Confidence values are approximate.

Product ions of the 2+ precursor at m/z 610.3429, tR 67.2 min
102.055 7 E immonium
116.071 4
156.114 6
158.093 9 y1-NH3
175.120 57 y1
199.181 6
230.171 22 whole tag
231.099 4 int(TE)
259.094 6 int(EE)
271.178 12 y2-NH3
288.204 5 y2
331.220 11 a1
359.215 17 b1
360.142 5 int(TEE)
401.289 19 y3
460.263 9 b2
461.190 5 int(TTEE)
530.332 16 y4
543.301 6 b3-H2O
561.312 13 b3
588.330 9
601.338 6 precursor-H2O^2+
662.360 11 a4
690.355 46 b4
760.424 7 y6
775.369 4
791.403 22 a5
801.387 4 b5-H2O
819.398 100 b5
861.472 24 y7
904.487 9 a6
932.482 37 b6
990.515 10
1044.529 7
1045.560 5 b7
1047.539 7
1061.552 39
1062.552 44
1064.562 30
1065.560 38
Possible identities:
1. (tmt)-ETTEELIR | firm, 99%
PTMs: a TMT 6/10/11-plex tag on the N-terminus
Formula: C49[13C]4H91N12[15N]O19
Explained intensity: 71%
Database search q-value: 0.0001
From protein: Flagellar FlbD family protein (Dhaf_4145, B8FTR1)
Residues: 42-49
Organism: Desulfitobacterium hafniense

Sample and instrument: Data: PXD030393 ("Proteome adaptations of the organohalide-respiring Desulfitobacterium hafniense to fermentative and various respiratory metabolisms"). The sample is from Desulfitobacterium hafniense DCB-2. The sample: strain: DCB-2; material: cells; extract: OFF-Gel peptide fraction; fraction: 01. The digest was prepared with trypsin. For these measurements the instrument was Orbitrap Fusion Lumos and fragmentation was done by HCD.